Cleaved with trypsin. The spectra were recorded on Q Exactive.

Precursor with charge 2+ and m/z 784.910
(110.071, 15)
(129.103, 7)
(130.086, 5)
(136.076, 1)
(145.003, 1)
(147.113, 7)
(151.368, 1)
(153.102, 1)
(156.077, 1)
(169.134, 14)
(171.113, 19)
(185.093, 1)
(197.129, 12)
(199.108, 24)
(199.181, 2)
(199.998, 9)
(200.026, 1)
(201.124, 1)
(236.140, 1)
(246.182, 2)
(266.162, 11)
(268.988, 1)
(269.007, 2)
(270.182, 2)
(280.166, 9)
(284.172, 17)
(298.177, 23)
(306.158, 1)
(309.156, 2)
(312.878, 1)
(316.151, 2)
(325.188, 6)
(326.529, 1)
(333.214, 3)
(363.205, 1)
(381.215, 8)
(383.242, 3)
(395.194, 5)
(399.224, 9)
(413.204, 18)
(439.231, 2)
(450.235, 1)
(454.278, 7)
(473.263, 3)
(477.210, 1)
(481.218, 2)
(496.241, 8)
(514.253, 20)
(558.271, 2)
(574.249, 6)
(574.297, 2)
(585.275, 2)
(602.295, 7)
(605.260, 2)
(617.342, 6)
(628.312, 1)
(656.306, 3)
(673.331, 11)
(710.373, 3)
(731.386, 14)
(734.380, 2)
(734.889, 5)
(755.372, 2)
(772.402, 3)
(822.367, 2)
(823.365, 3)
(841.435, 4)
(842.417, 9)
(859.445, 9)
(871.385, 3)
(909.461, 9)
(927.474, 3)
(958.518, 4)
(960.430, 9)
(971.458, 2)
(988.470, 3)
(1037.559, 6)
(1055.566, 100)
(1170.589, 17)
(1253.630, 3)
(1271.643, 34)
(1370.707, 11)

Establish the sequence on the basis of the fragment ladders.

Given a precursor m/z of 784.910 and a charge of 2+, the neutral mass equals 1567.805 Da.

Here is the y series, read from the C-terminus and starting from water plus a proton (19.018):
y1 147.113: +128.095 = K
y2 284.172: +137.059 = H
y3 383.242: +99.070 = V
y4 454.278: +71.036 = A
y5 617.342: +163.064 = Y
y6 731.386: +114.044 = N
y7 859.445: +128.059 = Q
y8 958.518: +99.073 = V
y9 1055.566: +97.048 = P
y10 1170.589: +115.023 = D
y11 1271.643: +101.054 = T
y12 1370.707: +99.064 = V
From the end of the y ladder to the whole peptide (MH+): 198.11 = a gap, perhaps P + T

b series, reading in from the N-terminus, initial value a proton (1.007):
b2 199.108: +198.101 = a gap, perhaps P + T
b3 298.177: +99.069 = V
b4 399.224: +101.047 = T
b5 514.253: +115.029 = D
b7 710.373: +196.120 = a gap, perhaps P + V

That gives <gap 198.101>VTDPVQNYAVHK; these steps do not settle the rest.

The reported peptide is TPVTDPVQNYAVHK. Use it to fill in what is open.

TP weighs 198.100, for the gap of 198.101.
The peptide's calculated mass is 1567.799 Da.

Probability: 99%
Peaks accounted for: immonium H (110.071), y1-H2O (129.103), y1-NH3 (130.086), immonium Y (136.076), y1 (147.113), internal-PV-CO (169.134), a2 (171.113), internal-PV (197.129), b2 (199.108), internal-VT (201.124), y2-H2O (266.162), a3 (270.182), b3-H2O (280.166), y2 (284.172), b3 (298.177), internal-VTD (316.151), internal-PVQ (325.188), b4-H2O (381.215), y3 (383.242), b4 (399.224), internal-PVTD (413.204), internal-PVQN (439.231), y4 (454.278), internal-QNYA (477.210), b5-H2O (496.241), b5 (514.253), internal-PVQNY (602.295), y5 (617.342), internal-PVQNYA (673.331), b7 (710.373), y6 (731.386), y13²⁺ (734.380), y7-NH3 (842.417), y7 (859.445), y8 (958.518), y9 (1055.566), y10 (1170.589), y11-H2O (1253.630), y11 (1271.643), y12 (1370.707)